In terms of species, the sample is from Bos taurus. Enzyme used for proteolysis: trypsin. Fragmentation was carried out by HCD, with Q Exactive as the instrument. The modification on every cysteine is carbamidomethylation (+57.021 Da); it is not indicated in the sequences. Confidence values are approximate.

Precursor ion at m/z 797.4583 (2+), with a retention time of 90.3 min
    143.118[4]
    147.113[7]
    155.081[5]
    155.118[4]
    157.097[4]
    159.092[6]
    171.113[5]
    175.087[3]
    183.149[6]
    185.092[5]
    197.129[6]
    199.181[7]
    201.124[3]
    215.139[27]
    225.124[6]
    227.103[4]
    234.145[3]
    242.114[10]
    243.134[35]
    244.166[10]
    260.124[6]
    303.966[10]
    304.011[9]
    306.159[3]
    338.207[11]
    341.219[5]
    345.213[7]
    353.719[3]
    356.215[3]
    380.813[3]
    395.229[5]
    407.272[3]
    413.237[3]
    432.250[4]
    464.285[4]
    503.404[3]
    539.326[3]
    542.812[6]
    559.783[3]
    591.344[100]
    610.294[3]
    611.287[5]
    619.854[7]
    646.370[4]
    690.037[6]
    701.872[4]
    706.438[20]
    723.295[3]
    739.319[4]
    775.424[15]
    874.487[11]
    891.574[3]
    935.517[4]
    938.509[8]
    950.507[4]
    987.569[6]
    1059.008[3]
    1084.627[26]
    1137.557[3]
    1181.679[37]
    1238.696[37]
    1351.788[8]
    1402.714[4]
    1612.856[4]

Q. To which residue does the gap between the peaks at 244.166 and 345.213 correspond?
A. The gap comes to 101.047. The residue that fits is threonine (T), residue mass 101.048.

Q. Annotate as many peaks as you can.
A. 143.118 [int. LG-CO]; 147.113 [y1]; 155.081 [int. GP]; 171.113 [int. LG]; 201.124 [int. IS]; 215.139 [a2]; 225.124 [b2-H2O]; 243.134 [b2]; 244.166 [y2]; 338.207 [b3-H2O]; 345.213 [y3]; 356.215 [b3]; 395.229 [b4-H2O]; 413.237 [b4]; 432.250 [y4]; 542.812 [y10++]; 591.344 [y11++]; 619.854 [y12++]; 646.370 [y6]; 775.424 [y7]; 874.487 [y8]; 987.569 [y9]; 1084.627 [y10]; 1181.679 [y11]; 1238.696 [y12]; 1351.788 [y13]

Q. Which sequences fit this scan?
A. ELLGPPLVETISTPK, probability 99%